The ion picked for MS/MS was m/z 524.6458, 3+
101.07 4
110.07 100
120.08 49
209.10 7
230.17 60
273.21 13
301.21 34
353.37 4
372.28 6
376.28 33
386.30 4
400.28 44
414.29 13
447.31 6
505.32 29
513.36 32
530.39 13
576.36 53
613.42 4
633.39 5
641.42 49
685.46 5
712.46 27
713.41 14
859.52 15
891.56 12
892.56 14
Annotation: y1 376.28, y2 505.32, y3 576.36, y4 713.41, b1 301.21, b2 400.28, b3 513.36, b4 641.42, b5 712.46, b6 859.52, a1 273.21, a2 372.28, a4 613.42, int. HA 209.10, Q immonium 101.07, H immonium 110.07, F immonium 120.08, intact tag 230.17
Candidate: [TMT6plex]-AVLQAFHAEK[TMT6plex] 99%
Mods: a TMT 6/10/11-plex tag on the N-terminus and a TMT 6/10/11-plex tag on K10
Calculated monoisotopic mass: 1570.9237 Da
Precursor mass error: -5.2 ppm
Bonds covered: 9 of 9
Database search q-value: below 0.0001
Species: Danio rerio

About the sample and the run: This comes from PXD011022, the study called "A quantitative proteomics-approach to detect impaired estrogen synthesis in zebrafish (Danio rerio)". Species: Danio rerio. Experimental condition: material: testis; time: 21 days exposure. Protease used: trypsin. The peptides were measured on Q Exactive.